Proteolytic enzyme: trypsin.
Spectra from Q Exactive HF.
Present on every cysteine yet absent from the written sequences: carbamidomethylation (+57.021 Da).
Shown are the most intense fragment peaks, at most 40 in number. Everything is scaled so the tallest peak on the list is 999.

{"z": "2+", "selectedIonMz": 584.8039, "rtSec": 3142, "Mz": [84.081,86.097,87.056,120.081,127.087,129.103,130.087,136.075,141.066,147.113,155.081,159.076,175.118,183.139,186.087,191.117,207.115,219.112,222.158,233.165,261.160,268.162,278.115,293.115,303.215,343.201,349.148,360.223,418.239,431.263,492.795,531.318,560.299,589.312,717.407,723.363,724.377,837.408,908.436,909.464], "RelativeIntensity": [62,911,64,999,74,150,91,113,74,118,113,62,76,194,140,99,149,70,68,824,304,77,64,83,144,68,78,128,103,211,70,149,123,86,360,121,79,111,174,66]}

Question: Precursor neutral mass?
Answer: 1167.593 Da, from (m/z − 1.00728) × 2.

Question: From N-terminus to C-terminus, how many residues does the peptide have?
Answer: It contains 10 residues.

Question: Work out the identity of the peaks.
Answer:
immonium K-NH3	84.081
immonium L/I	86.097
immonium N	87.056
immonium F	120.081
y1-H2O	129.103
y1-NH3	130.087
immonium Y	136.075
y1	147.113
internal AN	186.087
internal FA-CO	191.117
internal FA	219.112
a2	233.165
b2	261.160
internal NY	278.115
internal YE	293.115
y3-NH3	343.201
internal ANY	349.148
y3	360.223
y4	431.263
y5	560.299
y6	723.363
y7	837.408
y8	908.436

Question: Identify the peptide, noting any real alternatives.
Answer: {"LFANYEANVK": 0.99}

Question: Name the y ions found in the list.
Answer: y1, y3, y4, y5, y6, y7 and y8.

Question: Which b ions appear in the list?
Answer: b2.